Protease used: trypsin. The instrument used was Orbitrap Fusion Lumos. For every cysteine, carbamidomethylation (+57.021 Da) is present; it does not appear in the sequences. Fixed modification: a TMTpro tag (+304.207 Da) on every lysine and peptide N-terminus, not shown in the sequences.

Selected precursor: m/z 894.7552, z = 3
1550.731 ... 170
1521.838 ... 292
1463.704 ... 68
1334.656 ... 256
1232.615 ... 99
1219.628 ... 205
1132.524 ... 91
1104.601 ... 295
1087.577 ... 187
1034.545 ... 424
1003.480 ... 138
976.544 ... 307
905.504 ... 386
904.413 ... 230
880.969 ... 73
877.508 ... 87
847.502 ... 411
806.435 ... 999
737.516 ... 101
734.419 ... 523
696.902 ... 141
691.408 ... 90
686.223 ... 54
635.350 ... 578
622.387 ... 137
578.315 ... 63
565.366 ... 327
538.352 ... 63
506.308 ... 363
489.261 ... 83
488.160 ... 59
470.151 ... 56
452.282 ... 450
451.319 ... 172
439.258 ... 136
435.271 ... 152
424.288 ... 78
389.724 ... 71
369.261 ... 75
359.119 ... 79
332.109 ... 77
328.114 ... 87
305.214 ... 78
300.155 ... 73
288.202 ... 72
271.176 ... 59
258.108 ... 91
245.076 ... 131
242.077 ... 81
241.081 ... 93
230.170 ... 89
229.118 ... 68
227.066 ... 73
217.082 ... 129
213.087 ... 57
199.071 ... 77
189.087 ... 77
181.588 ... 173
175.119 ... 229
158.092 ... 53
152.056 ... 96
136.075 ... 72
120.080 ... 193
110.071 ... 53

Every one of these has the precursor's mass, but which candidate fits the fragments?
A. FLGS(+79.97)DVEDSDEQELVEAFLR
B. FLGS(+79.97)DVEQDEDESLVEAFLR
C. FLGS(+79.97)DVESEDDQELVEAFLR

The answer is FLGS(+79.97)DVESEDDQELVEAFLR, option C. Matched b and y fragment ions: 16 for A, 14 for B and 19 for C.

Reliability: 99%
Assigned peaks: 120.080 (Imm-F), 158.092 (y1-NH3), 175.119 (y1), 189.087 (internal ES-CO), 199.071 (internal ES-H2O), 217.082 (internal ES), 227.066 (internal ED-H2O), 229.118 (internal VE), 245.076 (internal ED), 258.108 (internal QE), 271.176 (y2-NH3), 288.202 (y2), 300.155 (internal VEA), 305.214 (intact tag), 332.109 (internal SED), 359.119 (internal DDQ), 424.288 (a1), 435.271 (y3), 452.282 (b1), 488.160 (internal EDDQ), 506.308 (y4), 565.366 (b2), 622.387 (b3), 635.350 (y5), 691.408 (b4-H3PO4), 734.419 (y6), 806.435 (b5-H3PO4), 847.502 (y7), 904.413 (b5), 905.504 (b6-H3PO4), 976.544 (y8), 1003.480 (b6), 1034.545 (b7-H3PO4), 1087.577 (y9-NH3), 1104.601 (y9), 1132.524 (b7), 1219.628 (y10), 1334.656 (y11), 1463.704 (y12), 1550.731 (y13)